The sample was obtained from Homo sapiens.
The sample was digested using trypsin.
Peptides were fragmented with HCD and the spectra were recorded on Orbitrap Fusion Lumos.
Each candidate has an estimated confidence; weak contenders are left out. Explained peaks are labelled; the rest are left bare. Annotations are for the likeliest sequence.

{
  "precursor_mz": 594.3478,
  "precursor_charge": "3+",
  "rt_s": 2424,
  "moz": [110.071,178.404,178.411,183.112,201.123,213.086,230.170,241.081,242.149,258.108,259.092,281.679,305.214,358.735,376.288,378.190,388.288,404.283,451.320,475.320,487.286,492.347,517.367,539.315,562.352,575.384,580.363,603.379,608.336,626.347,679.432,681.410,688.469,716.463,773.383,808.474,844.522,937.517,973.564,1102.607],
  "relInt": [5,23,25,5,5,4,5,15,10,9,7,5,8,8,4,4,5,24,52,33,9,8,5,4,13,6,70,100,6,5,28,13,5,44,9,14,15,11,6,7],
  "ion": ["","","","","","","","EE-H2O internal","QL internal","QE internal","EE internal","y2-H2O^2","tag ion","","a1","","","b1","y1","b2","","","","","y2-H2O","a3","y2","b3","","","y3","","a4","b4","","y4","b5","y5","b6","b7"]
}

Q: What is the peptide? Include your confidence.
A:
1) (tmtpro)-VAQLQEEVEK(tmtpro), almost certain

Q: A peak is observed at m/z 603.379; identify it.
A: Ion: b3. m/z: 603.379. Corresponds to the first 3 residues (VAQ), charge 1+.